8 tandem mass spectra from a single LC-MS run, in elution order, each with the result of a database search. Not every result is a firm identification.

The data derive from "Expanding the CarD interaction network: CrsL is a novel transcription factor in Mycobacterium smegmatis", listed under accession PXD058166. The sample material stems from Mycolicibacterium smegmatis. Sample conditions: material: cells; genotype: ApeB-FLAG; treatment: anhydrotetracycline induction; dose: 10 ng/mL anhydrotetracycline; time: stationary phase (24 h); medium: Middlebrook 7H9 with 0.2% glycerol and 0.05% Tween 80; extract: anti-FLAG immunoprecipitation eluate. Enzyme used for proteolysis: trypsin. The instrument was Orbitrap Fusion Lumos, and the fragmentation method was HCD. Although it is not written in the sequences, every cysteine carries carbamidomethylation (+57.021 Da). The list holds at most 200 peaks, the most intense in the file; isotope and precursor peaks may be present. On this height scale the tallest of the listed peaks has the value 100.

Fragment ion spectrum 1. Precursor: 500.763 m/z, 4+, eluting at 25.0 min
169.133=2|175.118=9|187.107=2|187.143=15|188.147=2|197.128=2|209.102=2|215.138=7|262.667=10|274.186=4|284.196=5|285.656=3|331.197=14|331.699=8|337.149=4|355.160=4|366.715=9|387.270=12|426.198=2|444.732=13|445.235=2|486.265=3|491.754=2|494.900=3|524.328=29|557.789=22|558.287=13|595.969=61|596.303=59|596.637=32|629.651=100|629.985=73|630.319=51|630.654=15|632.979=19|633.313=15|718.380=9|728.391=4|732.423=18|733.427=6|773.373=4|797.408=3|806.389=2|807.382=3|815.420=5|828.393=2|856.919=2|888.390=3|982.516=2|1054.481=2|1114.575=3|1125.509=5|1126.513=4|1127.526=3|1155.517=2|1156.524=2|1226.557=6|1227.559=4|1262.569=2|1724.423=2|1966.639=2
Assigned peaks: 629.651 is y17³⁺, 629.985 is y17³⁺ iso1, 595.969 is y16³⁺, 596.303 is y16³⁺ iso1, 630.319 is y17³⁺ iso2, 596.637 is y16³⁺ iso2, 524.328 is y4, 557.789 is y10²⁺, 732.423 is y6, 630.654 is y17³⁺ iso3, 187.143 is a2, 331.197 is y5²⁺, 558.287 is y10²⁺ iso1, 387.270 is y3, 262.667 is y4²⁺, 175.118 is y1, 366.715 is y6²⁺, 331.699 is y5²⁺ iso1, 215.138 is b2, 733.427 is y6 iso1, 815.420 is b7, 728.391 is b6, 274.186 is y2, 1127.526 is a11, 807.382 is b15²⁺, 797.408 is b7-H2O, 1114.575 is y10, 486.265 is int. TLRD, 209.102 is int. AH, 828.393 is y15-NH3²⁺, 1155.517 is b11, 188.147 is a2 iso1, 197.128 is b2-H2O, 1156.524 is b11 iso1, 982.516 is y9-NH3
Call: LTLRDESADD[Dehydrated]GIAHHLVR (confidence 70%) / LTLRDESAD[Dehydrated]DGIAHHLVR (confidence 15%)
The doubt is over which residue is modified.

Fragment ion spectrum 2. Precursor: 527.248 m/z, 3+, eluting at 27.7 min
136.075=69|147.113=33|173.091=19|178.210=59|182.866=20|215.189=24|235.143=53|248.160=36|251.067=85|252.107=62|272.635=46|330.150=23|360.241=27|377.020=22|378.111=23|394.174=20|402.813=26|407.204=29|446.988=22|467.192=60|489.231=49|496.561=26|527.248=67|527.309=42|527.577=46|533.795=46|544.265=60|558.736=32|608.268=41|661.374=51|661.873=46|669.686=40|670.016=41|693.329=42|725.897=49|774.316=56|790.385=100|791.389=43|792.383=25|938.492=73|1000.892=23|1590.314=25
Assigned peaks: 527.248 is precursor³⁺, 252.107 is b3, 544.265 is y4, 774.316 is y6, 489.231 is y12³⁺, 272.635 is y4²⁺, 527.577 is precursor³⁺ iso1, 693.329 is b7, 608.268 is y10²⁺, 558.736 is y9²⁺, 407.204 is y3, 330.150 is y5²⁺
Call: GGHLVDNIDDHMTR (confidence 99%)
Peptide ends: one end was not made by the enzyme; Order taken from the database: D6-N7, M12-R14

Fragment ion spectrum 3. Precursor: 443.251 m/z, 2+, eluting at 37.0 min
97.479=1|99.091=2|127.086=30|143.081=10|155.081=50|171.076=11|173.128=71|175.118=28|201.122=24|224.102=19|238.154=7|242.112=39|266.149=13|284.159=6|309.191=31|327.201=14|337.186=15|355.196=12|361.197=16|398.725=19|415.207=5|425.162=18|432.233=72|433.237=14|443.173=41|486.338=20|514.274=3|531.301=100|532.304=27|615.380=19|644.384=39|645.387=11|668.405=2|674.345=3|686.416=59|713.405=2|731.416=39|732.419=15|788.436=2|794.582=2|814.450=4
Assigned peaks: 531.301 is y4, 432.233 is y3, 173.128 is int. SL-CO, 155.081 is b2, 731.416 is y6, 644.384 is y5, 242.112 is b3, 127.086 is a2, 175.118 is y1, 532.304 is y4 iso1, 201.122 is int. SL, 224.102 is b3-H2O, 361.197 is y2, 337.186 is b4-H2O, 732.419 is y6 iso1, 327.201 is a4, 433.237 is y3 iso1, 355.196 is b4, 645.387 is y5 iso1, 415.207 is y3-NH3, 514.274 is y4-NH3, 713.405 is y6-H2O, 788.436 is y7
Call: [Delta:H(2)C(2)]-AGSLVAWR (confidence 85%)
Order taken from the database: none

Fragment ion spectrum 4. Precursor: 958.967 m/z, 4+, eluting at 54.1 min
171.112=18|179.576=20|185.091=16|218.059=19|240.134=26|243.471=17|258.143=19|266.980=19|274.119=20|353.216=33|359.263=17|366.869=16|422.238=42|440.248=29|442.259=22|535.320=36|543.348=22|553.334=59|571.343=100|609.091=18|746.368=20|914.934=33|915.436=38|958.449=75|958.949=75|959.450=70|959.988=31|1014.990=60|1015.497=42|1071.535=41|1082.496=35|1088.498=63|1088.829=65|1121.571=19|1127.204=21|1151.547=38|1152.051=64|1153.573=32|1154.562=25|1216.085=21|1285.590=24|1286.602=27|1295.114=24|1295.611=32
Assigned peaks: 571.343 is b6, 1152.051 is y21²⁺ iso1, 1014.990 is y19²⁺, 553.334 is b6-H2O, 1015.497 is y19²⁺ iso1, 1071.535 is y20²⁺, 1151.547 is y21²⁺, 915.436 is y17²⁺ iso1, 353.216 is b4-H2O, 914.934 is y17²⁺, 1153.573 is y11, 440.248 is b5-H2O, 240.134 is b3-H2O, 543.348 is a6, 274.119 is int. CL, 258.143 is b3, 171.112 is b2, 359.263 is y3
Call: VASISLPTSCASAGTQCLISGW[Dioxidation]GNTKSSGTSYPDVLK (confidence 35%)

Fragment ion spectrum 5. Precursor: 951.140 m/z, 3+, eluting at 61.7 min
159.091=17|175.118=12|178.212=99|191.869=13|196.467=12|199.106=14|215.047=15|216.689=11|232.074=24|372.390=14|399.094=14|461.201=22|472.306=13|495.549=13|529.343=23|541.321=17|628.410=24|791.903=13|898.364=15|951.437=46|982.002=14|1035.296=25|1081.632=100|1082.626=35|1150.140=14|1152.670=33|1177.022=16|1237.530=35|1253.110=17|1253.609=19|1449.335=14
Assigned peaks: 1081.632 is y10, 1082.626 is y10 iso1, 1237.530 is b10, 1152.670 is y11, 628.410 is y6, 232.074 is b2, 529.343 is y5, 461.201 is int. ISEM, 1253.609 is y22²⁺ iso1, 1253.110 is y22²⁺, 541.321 is y10²⁺, 199.106 is int. PT, 175.118 is y1
Call: ACISEMRYPEPTFDAPDQLVLGLAR via the M+2 peak (confidence 90%)
Order taken from the database: A1-C2, S4-E10, P11-D14, P16-L19, L21-A24

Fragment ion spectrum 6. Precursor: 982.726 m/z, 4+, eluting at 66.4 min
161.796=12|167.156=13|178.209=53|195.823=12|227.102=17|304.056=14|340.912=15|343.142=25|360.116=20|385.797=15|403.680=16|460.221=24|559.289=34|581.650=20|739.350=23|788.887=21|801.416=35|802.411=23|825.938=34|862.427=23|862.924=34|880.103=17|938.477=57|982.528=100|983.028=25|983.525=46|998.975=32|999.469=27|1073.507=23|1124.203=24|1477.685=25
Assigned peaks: 938.477 is y8, 801.416 is y7, 559.289 is b5, 862.924 is y15²⁺ iso1, 998.975 is y17²⁺, 999.469 is y17²⁺ iso1, 343.142 is b3-H2O, 1477.685 is y13, 460.221 is b4, 739.350 is y13²⁺, 862.427 is y15²⁺, 788.887 is y14²⁺, 227.102 is int. PE
Call: VTCVVVDISKDDPEVQFSWFVD[Dehydrated]DVEVHTAQTQPR (confidence 15%) / VTCVVVDISKDDPEVQFSWFVDD[Dehydrated]VEVHTAQTQPR (confidence 15%) / VTCVVVDISKDDPEVQFSWFVDDVE[Dehydrated]VHTAQTQPR (confidence 10%)
The doubt is over which residue is modified.

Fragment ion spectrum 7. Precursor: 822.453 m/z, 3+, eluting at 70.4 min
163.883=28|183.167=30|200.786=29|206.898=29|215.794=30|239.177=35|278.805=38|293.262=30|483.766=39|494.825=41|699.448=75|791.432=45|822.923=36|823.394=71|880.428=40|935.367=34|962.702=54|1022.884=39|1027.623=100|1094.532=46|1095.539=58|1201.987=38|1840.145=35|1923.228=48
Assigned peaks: 1027.623 is y11, 699.448 is y7, 1095.539 is b11 iso1, 1094.532 is b11
Call: SSIPPM[Oxidation]HSAGLPFVGASLAVALLGR via the M+1 peak (confidence 50%)

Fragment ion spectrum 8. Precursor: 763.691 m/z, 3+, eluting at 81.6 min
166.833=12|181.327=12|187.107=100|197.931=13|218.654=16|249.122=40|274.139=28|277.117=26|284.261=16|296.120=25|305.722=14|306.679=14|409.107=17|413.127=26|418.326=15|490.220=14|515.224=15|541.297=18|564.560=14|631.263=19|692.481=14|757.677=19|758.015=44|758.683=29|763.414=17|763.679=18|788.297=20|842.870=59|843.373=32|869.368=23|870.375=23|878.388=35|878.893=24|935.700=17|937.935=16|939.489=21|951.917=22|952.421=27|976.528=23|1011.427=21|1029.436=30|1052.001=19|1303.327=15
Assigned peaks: none made
Call: unassigned